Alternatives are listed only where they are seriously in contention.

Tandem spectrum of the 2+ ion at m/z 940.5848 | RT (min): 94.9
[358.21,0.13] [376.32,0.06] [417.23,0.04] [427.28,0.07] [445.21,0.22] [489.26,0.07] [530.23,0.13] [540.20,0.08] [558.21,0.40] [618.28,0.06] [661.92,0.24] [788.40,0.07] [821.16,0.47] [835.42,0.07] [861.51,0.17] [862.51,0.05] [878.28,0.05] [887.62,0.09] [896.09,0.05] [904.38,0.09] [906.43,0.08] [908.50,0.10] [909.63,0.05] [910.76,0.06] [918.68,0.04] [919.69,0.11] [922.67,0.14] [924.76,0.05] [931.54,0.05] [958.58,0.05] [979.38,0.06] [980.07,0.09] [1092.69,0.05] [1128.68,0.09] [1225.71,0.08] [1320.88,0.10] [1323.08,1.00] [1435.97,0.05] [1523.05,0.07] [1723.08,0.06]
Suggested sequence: [TMT6plex]-QSLPPGLAVK[Acetyl]ELK[TMT6plex]
Match confidence: near certain, 99%
Molecular formula: C81[13C]8H152N18[15N]2O23; Precursor error: +0.1 ppm; Bonds covered: 11 of 12; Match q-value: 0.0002; Protein match: Large ribosomal subunit protein eL38 (RPL38, P63173); Taxon: Homo sapiens; Order taken from the database: G6-L7
Matched peaks: b1 358.21; y1 376.32; a2 417.23; b2-18 427.28; b2 445.21; y2 489.26; a3 530.23; b3-18 540.20; b3 558.21; y3 618.28; y10^2+ 661.92; y4 788.40; y5 887.62; b7-18 904.38; b7 922.67; prec-18^2+ 931.54; y6 958.58; b9 1092.69; y8 1128.68; y9 1225.71; y10 1323.08; y11 1435.97; y12 1523.05

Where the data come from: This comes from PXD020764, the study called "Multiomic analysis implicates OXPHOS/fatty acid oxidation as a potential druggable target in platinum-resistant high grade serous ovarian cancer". The sample is from Homo sapiens. Paired high grade serous ovarian cancer cell lines taken from three patients before and after acquiring platinum resistance were treated with carboplatin (8 and 24 hours) or vehicle, in biological triplicate, and profiled by multiomics to find pathways linked to resistance. These runs are the acetylome of the cell lines, multiplexed as six TMT-10plex groups, each with a pooled bridge channel. Conditions of this sample: material: cells; health: high grade serous ovarian cancer; extract: acetyl-lysine peptide enrichment (acetylome); multiplexed conditions: cell line pairs (platinum-sensitive and resistant), carboplatin 8 h, 24 h or vehicle, plus bridge channel. The sample was digested using trypsin. The spectra come from Orbitrap Fusion, and fragmentation was by CID. Fragment masses are of low resolution, good to about 0.5 m/z.